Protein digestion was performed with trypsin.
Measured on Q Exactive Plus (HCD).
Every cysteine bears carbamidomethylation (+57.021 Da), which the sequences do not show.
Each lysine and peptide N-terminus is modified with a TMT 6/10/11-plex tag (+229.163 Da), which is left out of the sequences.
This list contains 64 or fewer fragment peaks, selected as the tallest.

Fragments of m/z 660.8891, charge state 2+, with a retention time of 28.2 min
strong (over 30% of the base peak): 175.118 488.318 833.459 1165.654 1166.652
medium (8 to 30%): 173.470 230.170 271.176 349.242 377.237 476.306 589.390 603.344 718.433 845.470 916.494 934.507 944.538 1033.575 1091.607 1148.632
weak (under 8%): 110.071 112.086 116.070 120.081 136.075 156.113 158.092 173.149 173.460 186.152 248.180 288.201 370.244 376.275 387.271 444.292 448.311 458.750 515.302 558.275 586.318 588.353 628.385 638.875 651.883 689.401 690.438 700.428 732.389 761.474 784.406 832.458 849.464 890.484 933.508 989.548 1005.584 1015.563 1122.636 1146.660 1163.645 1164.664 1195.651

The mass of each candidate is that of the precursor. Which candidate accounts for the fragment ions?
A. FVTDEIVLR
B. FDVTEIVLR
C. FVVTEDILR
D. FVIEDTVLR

FVIEDTVLR, choice D.

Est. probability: 99%
Ions assigned: {"175.118": "y1", "288.201": "y2", "387.271": "y3", "488.318": "y4", "603.344": "y5", "732.389": "y6", "845.470": "y7", "944.538": "y8", "377.237": "b1", "476.306": "b2", "589.390": "b3", "718.433": "b4", "833.459": "b5", "934.507": "b6", "1033.575": "b7", "1146.660": "b8", "158.092": "y1-NH3", "271.176": "y2-NH3", "370.244": "y3-NH3", "586.318": "y5-NH3", "700.428": "b4-H2O", "916.494": "b6-H2O", "1015.563": "b7-H2O", "349.242": "a1", "448.311": "a2", "690.438": "a4", "1005.584": "a7", "651.883": "precursor-H2O²⁺", "112.086": "immonium R-NH3", "120.081": "immonium F", "230.170": "intact tag"}